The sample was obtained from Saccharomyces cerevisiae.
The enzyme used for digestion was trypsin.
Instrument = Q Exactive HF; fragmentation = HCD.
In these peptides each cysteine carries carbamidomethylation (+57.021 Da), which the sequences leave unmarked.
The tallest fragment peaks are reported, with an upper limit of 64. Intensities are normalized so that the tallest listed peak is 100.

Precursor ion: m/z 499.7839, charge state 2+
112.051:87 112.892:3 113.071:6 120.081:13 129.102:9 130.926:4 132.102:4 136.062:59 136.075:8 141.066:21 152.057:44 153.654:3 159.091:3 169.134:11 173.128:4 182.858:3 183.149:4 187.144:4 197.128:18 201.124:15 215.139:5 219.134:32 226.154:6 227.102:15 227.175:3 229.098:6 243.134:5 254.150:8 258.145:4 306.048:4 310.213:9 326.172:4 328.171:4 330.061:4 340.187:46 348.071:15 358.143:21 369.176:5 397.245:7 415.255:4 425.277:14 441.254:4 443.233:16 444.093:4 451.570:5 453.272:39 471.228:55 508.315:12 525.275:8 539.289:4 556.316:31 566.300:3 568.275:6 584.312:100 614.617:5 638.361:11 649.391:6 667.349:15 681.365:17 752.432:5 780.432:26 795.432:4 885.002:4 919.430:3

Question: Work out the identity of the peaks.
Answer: y2 219.134, y4 415.255, b2 229.098, b3 358.143, b4 471.228, b5 584.312, b6 681.365, b7 780.432, y2-H2O 201.124, y4-H2O 397.245, b5-H2O 566.300, a4 443.233, a5 556.316, a7 752.432, internal-IPV 310.213, internal-PEL 340.187, internal-PELI 453.272, internal-PELIPV 649.391

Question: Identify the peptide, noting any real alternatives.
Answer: MPELIPVLS (0.99)

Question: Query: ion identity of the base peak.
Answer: The signal at m/z 584.312 is annotated b5: the first 5 residues (MPELI), charge 1+.